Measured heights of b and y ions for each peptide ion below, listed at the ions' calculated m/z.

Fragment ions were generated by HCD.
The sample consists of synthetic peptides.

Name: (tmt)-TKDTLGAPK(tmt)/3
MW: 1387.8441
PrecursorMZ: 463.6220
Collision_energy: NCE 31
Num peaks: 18
237.168 42 y2++
272.686 2 y3++
287.674 2 b3++
338.197 4 b4++
376.276 25 y1
394.739 1 b5++
423.250 1 b6++
458.769 2 b7++
459.313 8 b2
473.328 100 y2
544.366 6 y3
574.340 16 b3
601.387 39 y4
675.387 16 b4
714.471 4 y5
788.472 4 b5
845.493 5 b6
916.530 7 b7

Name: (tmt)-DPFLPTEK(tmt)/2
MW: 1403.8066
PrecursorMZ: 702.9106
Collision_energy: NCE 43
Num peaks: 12
345.197 100 b1
352.213 2 y4++
376.276 29 y1
442.250 13 b2
505.318 13 y2
589.318 36 b3
606.366 10 y3
702.402 23 b4
703.419 82 y4
816.503 10 y5
963.571 2 y6
1060.624 11 y7

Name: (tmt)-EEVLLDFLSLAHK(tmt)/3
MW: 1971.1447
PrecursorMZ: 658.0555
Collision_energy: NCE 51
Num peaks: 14
257.171 20 y2++
292.690 3 y3++
359.213 30 b1
376.276 68 y1
488.255 100 b2
513.335 25 y2
584.372 14 y3
587.324 89 b3
697.456 2 y4
700.408 60 b4
784.488 4 y5
813.492 10 b5
928.519 49 b6
1075.587 2 b7

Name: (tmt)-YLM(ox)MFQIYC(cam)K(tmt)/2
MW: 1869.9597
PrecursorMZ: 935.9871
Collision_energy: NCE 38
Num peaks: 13
376.276 51 y1
393.234 100 b1
506.318 68 b2
536.306 57 y2
653.353 16 b3
699.370 76 y3
784.393 10 b4
812.454 34 y4
931.462 9 b5
940.512 25 y5
1059.521 8 b6
1087.581 23 y6
1218.621 14 y7

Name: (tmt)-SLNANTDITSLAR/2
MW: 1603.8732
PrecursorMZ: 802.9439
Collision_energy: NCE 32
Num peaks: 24
175.119 49 y1
246.156 6 y2
317.202 45 b1
359.240 5 y3
430.286 27 b2
446.272 8 y4
544.329 30 b3
547.320 10 y5
615.366 18 b4
660.404 96 y6
729.409 18 b5
775.431 9 y7
830.457 9 b6
876.479 10 y8
945.484 100 b7
990.521 17 y9
1058.568 16 b8
1061.559 19 y10
1159.616 12 b9
1175.601 29 y11
1246.648 9 b10
1288.686 20 y12
1359.732 6 b11
1430.769 17 b12

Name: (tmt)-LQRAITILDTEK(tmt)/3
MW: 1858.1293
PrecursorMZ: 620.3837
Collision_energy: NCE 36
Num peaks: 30
303.687 2 y3++
314.211 13 b3++
343.254 8 b1
349.729 7 b4++
376.276 35 y1
406.271 7 b5++
456.795 28 b6++
471.313 4 b2
505.318 21 y2
513.337 30 b7++
569.879 25 b8++
606.366 83 y3
627.393 100 b9++
677.916 7 b10++
694.919 1 y10++
698.451 1 b4
721.393 56 y4
742.438 11 b11++
758.948 5 y11++
811.535 4 b5
834.477 36 y5
912.583 9 b6
947.561 9 y6
1025.667 9 b7
1048.609 8 y7
1138.751 4 b8
1161.693 3 y8
1232.730 3 y9
1253.778 9 b9
1483.868 2 b11

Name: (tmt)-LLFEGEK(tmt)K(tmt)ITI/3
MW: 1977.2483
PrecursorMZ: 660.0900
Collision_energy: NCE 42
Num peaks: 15
132.102 2 y1
343.254 100 b1
456.338 62 b2
530.878 16 y5++
603.407 21 b3
623.910 33 y7++
638.389 11 b7++
688.432 15 y8++
703.492 12 y4
732.449 28 b4
761.966 30 y9++
789.471 7 b5
818.508 33 y10++
918.513 15 b6
1246.813 6 y7

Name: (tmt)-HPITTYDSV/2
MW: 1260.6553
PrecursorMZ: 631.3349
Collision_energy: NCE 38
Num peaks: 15
118.086 8 y1
205.118 27 y2
320.145 1 y3
339.710 15 b4++
367.229 100 b1
390.234 9 b5++
464.282 11 b2
529.279 12 b7++
572.795 1 b8++
577.366 43 b3
678.414 17 b4
779.461 13 b5
942.525 3 b6
1057.552 7 b7
1144.584 1 b8

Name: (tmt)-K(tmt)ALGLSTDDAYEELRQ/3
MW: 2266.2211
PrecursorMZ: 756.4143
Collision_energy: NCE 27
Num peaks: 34
147.076 10 y1
294.218 9 b1++
303.178 8 y2
329.736 16 b2++
386.278 48 b3++
414.789 27 b4++
416.262 62 y3
419.209 2 y6++
471.331 59 b5++
514.847 44 b6++
545.304 17 y4
565.371 23 b7++
587.428 5 b1
622.884 68 b8++
658.465 2 b2
674.347 14 y5
680.398 100 b9++
715.916 39 b10++
771.549 3 b3
797.448 15 b11++
828.571 3 b4
837.410 12 y6
861.969 18 b12++
908.447 24 y7
926.491 26 b13++
941.655 3 b5
983.033 2 b14++
1023.474 13 y8
1028.687 2 b6
1061.083 2 b15++
1138.501 6 y9
1239.549 5 y10
1326.581 6 y11
1496.686 2 y13